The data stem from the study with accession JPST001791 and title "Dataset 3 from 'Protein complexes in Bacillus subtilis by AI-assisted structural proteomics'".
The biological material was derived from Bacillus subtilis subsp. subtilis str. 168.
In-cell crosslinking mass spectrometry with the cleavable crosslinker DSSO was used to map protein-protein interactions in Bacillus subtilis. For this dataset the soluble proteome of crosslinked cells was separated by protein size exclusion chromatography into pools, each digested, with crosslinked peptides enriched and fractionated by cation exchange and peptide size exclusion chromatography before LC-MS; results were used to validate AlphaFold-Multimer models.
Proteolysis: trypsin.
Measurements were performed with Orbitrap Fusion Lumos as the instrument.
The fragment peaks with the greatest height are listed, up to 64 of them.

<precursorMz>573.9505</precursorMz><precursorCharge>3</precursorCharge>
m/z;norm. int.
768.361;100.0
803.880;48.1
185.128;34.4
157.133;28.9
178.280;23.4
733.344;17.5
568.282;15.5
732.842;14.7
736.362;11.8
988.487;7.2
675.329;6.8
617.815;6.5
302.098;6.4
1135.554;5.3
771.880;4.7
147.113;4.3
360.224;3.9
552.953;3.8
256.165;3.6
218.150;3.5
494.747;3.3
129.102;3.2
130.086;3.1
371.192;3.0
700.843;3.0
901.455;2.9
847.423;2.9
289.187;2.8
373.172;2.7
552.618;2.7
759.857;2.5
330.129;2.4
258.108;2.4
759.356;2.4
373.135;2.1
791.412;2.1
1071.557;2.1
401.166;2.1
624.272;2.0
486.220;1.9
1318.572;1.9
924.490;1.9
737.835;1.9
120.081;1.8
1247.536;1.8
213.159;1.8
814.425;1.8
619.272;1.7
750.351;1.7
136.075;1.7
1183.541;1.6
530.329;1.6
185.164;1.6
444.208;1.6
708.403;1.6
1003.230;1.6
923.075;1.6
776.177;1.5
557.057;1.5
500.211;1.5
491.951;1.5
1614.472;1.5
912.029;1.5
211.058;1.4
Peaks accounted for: 147.113 (y1 +K), 218.150 (y2 +A), 289.187 (y3 +A), 360.224 (y4 +A), 530.329 (y6 +AV), 814.425 (y8 +HM(ox)), 901.455 (y9 +S), 988.487 (y10 +S), 494.747 (y10^2+), 1135.554 (y11 +F), 568.282 (y11^2+), 617.815 (y12^2+ +V), 675.329 (y13^2+ +D), 732.842 (y14^2+ +D), 768.361 (y15^2+ +A), 803.880 (y16^2+ +A), 185.128 (b2 +IA), 256.165 (b3 +A), 371.192 (b4 +D), 486.220 (b5 +D), 129.102 (y1-18), 130.086 (y1-17), 924.490 (y10-64), 1071.557 (y11-64), 700.843 (y14-64^2+), 736.362 (y15-64^2+), 759.356 (y15-18^2+), 771.880 (y16-64^2+), 157.133 (a2), 552.618 (prec-64^3+), 258.108 (internal AAD), 302.098 (internal ADD), 330.129 (internal DDV), 373.135 (internal AADD), 401.166 (internal ADDV), 120.081 (immonium F), 552.953 (prec-64^3+ 13C), 733.344 (y14^2+ 13C), 759.857 (y15-18^2+ 13C)
Match: IAADDVFSSHM(ox)AVAAAK, 0.99
PTMs: oxidation on M11
Formula: C74H118N20O25S
Intensity explained: 85%
Bond coverage: 14 of 16
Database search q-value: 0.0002
Order not fixed by the main ion series: H10-M11, A12-V13